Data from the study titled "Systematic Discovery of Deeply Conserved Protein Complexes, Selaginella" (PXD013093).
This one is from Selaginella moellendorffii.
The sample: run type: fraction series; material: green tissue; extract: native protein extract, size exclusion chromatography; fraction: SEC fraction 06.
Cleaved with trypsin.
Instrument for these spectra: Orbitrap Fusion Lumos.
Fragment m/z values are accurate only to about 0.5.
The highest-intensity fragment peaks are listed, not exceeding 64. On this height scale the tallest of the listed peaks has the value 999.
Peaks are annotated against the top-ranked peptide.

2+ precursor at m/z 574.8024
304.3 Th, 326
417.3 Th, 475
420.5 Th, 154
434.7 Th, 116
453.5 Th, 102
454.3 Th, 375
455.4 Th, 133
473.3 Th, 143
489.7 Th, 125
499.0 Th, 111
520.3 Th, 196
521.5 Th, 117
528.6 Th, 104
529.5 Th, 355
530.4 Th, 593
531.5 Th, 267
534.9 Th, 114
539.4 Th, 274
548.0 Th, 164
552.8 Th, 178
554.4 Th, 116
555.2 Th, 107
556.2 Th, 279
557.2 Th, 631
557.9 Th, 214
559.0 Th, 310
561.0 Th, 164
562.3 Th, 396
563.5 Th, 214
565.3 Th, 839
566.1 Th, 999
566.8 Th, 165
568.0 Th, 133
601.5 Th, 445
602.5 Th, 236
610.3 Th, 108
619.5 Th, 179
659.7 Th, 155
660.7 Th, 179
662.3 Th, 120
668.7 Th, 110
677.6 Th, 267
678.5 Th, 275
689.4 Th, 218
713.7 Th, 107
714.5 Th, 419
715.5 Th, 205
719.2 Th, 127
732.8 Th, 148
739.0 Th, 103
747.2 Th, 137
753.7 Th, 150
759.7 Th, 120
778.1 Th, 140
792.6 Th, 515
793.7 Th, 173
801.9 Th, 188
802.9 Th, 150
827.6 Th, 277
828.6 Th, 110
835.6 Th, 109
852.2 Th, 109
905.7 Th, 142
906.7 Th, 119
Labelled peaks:
304.3 → y_2 +ER
417.3 → y_3 +L
530.4 → y_4 +L
677.6 → y_5 +F
792.6 → y_6 +D
905.7 → y_7 +L
619.5 → b_5
454.3 → b_4-18
714.5 → b_6-18
827.6 → b_7-18
566.1 → p-18^2+
455.4 → b_4-18 isotope
531.5 → y_4 isotope
715.5 → b_6-18 isotope
793.7 → y_6 isotope
828.6 → b_7-18 isotope
Proposed sequence: ENLDFLLER 99%
Error: +2.5 ppm; Share of listed intensity explained: 37%; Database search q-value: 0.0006; Stretches of unproven order: E1-N2, E8-R9